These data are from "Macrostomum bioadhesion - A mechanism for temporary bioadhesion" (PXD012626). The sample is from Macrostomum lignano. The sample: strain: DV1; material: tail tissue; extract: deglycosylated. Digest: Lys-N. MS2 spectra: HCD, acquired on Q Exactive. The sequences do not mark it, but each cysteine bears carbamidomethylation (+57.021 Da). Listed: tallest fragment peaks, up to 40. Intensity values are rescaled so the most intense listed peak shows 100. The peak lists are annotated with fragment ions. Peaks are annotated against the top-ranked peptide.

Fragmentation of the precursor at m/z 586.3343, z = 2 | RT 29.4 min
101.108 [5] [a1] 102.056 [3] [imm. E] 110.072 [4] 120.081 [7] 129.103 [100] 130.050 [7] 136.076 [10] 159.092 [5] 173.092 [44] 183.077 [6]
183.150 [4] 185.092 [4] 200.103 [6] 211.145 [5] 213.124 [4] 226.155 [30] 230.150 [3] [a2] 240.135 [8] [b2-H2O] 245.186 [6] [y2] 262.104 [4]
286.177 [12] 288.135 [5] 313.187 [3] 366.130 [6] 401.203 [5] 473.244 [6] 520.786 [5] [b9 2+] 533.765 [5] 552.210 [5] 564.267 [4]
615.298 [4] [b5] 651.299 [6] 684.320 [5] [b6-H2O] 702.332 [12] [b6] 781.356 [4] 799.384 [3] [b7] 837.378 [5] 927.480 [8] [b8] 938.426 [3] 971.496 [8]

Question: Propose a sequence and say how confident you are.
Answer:
* KELEDSPKIL (99%)

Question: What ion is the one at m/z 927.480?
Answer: The signal at m/z 927.480 is annotated b8: the first 8 residues (KELEDSPK), charge 1+.

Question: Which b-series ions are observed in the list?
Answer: b5, b6, b7, b8 and b9.